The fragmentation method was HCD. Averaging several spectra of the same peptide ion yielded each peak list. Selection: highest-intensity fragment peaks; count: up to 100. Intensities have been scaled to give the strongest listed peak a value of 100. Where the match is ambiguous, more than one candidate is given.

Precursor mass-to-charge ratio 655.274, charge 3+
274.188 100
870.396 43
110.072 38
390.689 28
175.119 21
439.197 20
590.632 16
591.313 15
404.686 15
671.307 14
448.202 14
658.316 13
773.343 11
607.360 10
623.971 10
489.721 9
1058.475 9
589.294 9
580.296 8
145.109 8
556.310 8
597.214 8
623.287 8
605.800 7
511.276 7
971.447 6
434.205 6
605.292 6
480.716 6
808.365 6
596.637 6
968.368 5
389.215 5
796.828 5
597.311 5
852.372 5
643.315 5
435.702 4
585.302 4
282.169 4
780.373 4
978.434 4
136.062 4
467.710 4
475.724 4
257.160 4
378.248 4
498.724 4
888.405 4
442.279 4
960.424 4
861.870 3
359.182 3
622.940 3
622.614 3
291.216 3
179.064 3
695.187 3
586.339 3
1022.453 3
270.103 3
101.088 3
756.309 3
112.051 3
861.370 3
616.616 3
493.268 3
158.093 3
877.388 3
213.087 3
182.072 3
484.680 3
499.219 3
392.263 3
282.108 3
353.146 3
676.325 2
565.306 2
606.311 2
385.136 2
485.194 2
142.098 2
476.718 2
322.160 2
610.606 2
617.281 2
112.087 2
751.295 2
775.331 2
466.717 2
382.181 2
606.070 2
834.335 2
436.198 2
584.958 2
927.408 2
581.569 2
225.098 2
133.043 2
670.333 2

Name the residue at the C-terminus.
Residue: arginine (R).

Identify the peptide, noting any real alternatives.
[iTRAQ4plex]-HTQC[Carbamidomethyl]HSTPDS[Phospho]AEDVR [firm]

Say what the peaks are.
ion	m/z
y2	274.188
y8-H3PO4	870.396
Imm-H	110.072
y1	175.119
b6-H2O 2+	439.197
b5 2+	404.686
b4	671.307
b6 2+	448.202
y6-H3PO4	658.316
y7-H3PO4	773.343
b7-H2O 2+	489.721
y10-H3PO4	1058.475
y5	589.294
intact tag	145.109
b3	511.276
y9-H3PO4	971.447
b5	808.365
y8	968.368
y3	389.215
b13-H3PO4 2+	796.828
a4	643.315
y8-H3PO4 2+	435.702
b1	282.169
a5	780.373
b7-H2O	978.434
y2-NH3	257.160
b7 2+	498.724
prec-H3PO4 3+ iso1	622.940
prec-H3PO4 3+	622.614
PDS[Phospho]AED internal	695.187
b3-H2O	493.268
y1-NH3	158.093
b6-H2O	877.388
PD internal	213.087
b7 2+ iso1	499.219
C[Carbamidomethyl]HS internal	385.136
Imm-R-NH3	112.087
y8-H3PO4 2+ iso1	436.198
HS internal	225.098
Imm-C(cam)	133.043

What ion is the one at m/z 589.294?
The ion y5 accounts for m/z 589.294: the last 5 residues (AEDVR), charge 1+.

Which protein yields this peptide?
Alpha-2-HS-glycoprotein (Ahsg, P29699), residues 129 to 143.

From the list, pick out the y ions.
y1, y2, y3, y5 and y8.